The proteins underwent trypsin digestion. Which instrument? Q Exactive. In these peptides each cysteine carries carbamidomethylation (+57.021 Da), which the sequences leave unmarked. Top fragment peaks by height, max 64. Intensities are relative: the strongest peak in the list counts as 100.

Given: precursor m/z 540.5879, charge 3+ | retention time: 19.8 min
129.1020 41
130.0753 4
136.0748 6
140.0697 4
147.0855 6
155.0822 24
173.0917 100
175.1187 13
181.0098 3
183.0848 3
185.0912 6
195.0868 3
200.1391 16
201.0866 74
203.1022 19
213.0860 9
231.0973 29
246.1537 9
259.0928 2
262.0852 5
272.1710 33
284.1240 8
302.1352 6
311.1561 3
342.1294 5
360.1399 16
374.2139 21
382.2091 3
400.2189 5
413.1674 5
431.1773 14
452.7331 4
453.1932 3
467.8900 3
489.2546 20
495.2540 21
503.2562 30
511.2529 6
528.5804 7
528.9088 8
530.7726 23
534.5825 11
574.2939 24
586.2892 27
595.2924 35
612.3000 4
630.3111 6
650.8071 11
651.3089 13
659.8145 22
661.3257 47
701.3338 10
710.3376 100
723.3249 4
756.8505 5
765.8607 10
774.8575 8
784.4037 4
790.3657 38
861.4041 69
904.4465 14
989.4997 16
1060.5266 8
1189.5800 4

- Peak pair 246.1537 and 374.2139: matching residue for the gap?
  Gap of 128.0602 observed, consistent with residue mass 128.0586 for glutamine (Q).

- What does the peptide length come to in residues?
  Its length is 15 residues.

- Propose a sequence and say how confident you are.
  AETEEAKAESAEQAR
Match confidence: 99%
Alternatives: none

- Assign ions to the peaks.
  a2 (173.0917) | y1 (175.1187) | int(AK) (200.1391) | b2 (201.0866) | int(ET-28) (203.1022) | int(ET-18) (213.0860) | int(ET) (231.0973) | y2 (246.1537) | int(EE) (259.0928) | b3-18 (284.1240) | b3 (302.1352) | int(ETE-18) (342.1294) | int(ETE) (360.1399) | y3 (374.2139) | int(EAKA) (400.2189) | b4-18 (413.1674) | b4 (431.1773) | y9(2+) (495.2540) | y4 (503.2562) | y10(2+) (530.7726) | prec-18(3+) (534.5825) | y5 (574.2939) | y11-18(2+) (586.2892) | y11(2+) (595.2924) | y12-18(2+) (650.8071) | y12-18(2+)+i (651.3089) | y12(2+) (659.8145) | y6 (661.3257) | y13-18(2+) (701.3338) | y13(2+) (710.3376) | b14(2+) (723.3249) | y14-18(2+) (765.8607) | y14(2+) (774.8575) | y7 (790.3657) | y8 (861.4041) | y9 (989.4997) | y11 (1189.5800)

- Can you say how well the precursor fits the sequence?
  Calculated m/z 540.5884 implies an error of -1.0 ppm.

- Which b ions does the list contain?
  b2, b3, b4 and b14.

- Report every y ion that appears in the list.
  y1, y2, y3, y4, y5, y6, y7, y8, y9, y10, y11, y12, y13 and y14.

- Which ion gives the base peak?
  mz=173.0917; ion=a2; description=the first 2 residues (AE), charge 1+, minus CO